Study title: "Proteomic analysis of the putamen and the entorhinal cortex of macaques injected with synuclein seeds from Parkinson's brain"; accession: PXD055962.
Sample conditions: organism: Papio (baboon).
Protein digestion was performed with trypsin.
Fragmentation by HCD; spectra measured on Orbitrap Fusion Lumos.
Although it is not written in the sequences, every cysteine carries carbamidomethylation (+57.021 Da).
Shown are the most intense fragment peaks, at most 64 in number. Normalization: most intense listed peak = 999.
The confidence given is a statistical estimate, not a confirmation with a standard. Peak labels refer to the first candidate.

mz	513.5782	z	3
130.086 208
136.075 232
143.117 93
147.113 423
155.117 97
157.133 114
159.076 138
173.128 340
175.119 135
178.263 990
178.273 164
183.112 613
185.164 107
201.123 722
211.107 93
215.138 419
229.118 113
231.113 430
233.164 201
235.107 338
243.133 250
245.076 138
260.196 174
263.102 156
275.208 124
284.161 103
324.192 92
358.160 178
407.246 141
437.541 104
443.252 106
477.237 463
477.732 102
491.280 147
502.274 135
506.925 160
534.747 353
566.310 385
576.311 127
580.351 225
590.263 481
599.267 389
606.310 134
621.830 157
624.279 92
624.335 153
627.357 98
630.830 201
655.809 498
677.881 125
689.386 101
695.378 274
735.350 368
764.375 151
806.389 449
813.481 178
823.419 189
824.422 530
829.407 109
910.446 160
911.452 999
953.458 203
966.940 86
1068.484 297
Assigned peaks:
147.113	y1
275.208	y2
491.280	y4
606.310	y5
735.350	y6
806.389	y7
953.458	y8
477.237	y8²⁺
1068.484	y9
534.747	y9²⁺
599.267	y10²⁺
655.809	y11²⁺
437.541	y11³⁺
229.118	b2
130.086	y1-NH3
590.263	y10-H2O²⁺
211.107	b2-H2O
324.192	b3-H2O
201.123	a2
358.160	internal LED
Rank 1: EVLEDFAEDSEKK 99%
Modifications: none
Formula: C66H103N15O27
Calculated mass: 1537.7148 Da
Error: -1.3 ppm
Matched intensity: 36%
Bonds covered: 10 of 12
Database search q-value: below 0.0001
Source protein: Dynamin-like GTPase OPA1, mitochondrial (OPA1, A0A8I5NBQ2)
Location: 972-984
Precursor neutral mass: 1537.713 Da
Residues the ladder does not order: E1-V2, S10-E11